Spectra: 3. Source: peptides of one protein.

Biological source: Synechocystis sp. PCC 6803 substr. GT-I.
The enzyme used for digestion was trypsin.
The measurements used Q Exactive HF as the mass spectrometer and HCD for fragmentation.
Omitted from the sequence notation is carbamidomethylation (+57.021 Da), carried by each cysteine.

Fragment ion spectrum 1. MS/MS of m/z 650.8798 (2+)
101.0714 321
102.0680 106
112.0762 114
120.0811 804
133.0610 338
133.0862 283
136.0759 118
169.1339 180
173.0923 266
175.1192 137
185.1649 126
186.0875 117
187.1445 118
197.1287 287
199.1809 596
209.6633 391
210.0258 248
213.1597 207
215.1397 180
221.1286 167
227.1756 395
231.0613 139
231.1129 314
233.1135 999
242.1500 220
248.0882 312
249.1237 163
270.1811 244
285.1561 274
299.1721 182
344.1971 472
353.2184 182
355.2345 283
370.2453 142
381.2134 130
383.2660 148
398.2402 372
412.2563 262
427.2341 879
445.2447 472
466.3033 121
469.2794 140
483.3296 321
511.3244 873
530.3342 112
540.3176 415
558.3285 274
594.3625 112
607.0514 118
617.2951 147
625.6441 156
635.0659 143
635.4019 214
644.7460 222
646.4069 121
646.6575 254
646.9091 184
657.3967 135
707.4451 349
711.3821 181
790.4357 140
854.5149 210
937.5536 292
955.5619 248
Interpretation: ILQGVPVFTIVD (confidence 99%)
Explained peaks:
y2 233.11
y7 790.44
b2 227.18
b3 355.23
b4 412.26
b5 511.32
b7 707.45
b8 854.51
b9 955.56
b9-H2O 937.55
a2 199.18
a5 483.33
internal QGV 285.16
internal LQG 299.17
internal PVF 344.20
internal GVPV 353.22
internal LQGV 398.24
internal PVFT 445.24
internal PVFTI 558.33
internal PVFTIV 657.40
immonium Q 101.07
immonium F 120.08

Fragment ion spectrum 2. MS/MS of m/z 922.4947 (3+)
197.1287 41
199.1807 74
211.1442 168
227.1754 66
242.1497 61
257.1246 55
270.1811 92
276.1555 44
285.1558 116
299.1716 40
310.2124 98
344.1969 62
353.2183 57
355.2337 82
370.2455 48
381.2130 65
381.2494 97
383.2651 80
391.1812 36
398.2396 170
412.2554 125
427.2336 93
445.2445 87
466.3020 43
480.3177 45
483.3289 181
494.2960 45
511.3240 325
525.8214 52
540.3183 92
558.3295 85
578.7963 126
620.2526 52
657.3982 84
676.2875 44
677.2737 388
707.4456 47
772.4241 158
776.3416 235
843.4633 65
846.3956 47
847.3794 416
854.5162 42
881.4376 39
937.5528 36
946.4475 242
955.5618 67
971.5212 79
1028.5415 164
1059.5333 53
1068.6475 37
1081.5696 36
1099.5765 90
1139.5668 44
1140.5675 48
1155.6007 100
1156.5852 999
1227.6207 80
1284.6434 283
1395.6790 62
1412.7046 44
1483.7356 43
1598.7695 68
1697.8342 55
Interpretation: ILQGVPVFTIVDAQGAPLVAVGNDN[Deamidated]EK (confidence 90%); or ILQGVPVFTIVDAQGAPLVAVGN[Deamidated]DNEK (confidence 5%)
Explained peaks (first sequence):
y2 276.16
y3 391.18
y5 620.25
y6 677.27
y7 776.34
y8 847.38
y9 946.45
y10 1059.53
y11 1156.59
y11++ 578.80
y12 1227.62
y13 1284.64
y14 1412.70
y15 1483.74
y16 1598.77
y17 1697.83
b2 227.18
b3 355.23
b4 412.26
b5 511.32
b7 707.45
b8 854.52
b9 955.56
b10 1068.65
y11-NH3 1139.57
y14-NH3 1395.68
b5-NH3 494.30
b9-H2O 937.55
a2 199.18
a5 483.33
internal VP 197.13
internal PL 211.14
internal LQ 242.15
internal AQG 257.12
internal VAV 270.18
internal QGV 285.16
internal LQG 299.17
internal PLV 310.21
internal PVF 344.20
internal GVPV 353.22
internal APLV 381.25
internal LVAV 383.27
internal LQGV 398.24
internal PVFT 445.24
internal PLVAV 480.32
internal PVFTI 558.33
internal PVFTIV 657.40
y11-NH3 isotope 1140.57

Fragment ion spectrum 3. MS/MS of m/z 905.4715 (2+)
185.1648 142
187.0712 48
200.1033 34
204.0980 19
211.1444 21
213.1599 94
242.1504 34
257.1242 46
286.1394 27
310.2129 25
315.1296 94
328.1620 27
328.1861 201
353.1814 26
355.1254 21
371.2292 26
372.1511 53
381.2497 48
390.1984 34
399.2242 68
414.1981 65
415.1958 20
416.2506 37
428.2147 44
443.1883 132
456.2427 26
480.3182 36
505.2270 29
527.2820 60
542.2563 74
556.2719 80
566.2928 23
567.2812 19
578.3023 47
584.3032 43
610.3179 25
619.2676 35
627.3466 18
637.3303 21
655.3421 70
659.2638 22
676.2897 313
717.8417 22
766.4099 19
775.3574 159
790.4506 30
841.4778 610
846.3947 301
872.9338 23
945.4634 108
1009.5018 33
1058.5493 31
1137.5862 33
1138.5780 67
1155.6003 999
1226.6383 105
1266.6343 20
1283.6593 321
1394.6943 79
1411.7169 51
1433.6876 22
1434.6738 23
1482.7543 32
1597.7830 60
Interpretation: IVDAQGAPLVAVGNDNEK (confidence 99%)
Explained peaks:
y3 390.20
y4 505.23
y5 619.27
y6 676.29
y7 775.36
y8 846.39
y9 945.46
y10 1058.55
y11 1155.60
y11++ 578.30
y12 1226.64
y13 1283.66
y14 1411.72
y15 1482.75
y16 1597.78
b2 213.16
b3 328.19
b4 399.22
b5 527.28
b6 584.30
b7 655.34
y6-NH3 659.26
y11-H2O 1137.59
y11-NH3 1138.58
y13-NH3 1266.63
y14-NH3 1394.69
b6-H2O 566.29
b6-NH3 567.28
b7-H2O 637.33
a2 185.16
a4 371.23
a7 627.35
internal DA 187.07
internal AQ 200.10
internal PL 211.14
internal AQG 257.12
internal VDA 286.14
internal PLV 310.21
internal DAQ 315.13
internal AQGA 328.16
internal DAQG 372.15
internal APLV 381.25
internal VDAQ 414.20
internal PLVAV 480.32

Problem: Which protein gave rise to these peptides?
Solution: Slr0924 protein (slr0924, Q55386).

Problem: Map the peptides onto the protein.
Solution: ILQGVPVFTIVD (84-95), ILQGVPVFTIVDAQGAPLVAVGNDNEK (84-110), IVDAQGAPLVAVGNDNEK (93-110).

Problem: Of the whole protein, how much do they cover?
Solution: They cover 9% of the protein, 27 of its 286 residues.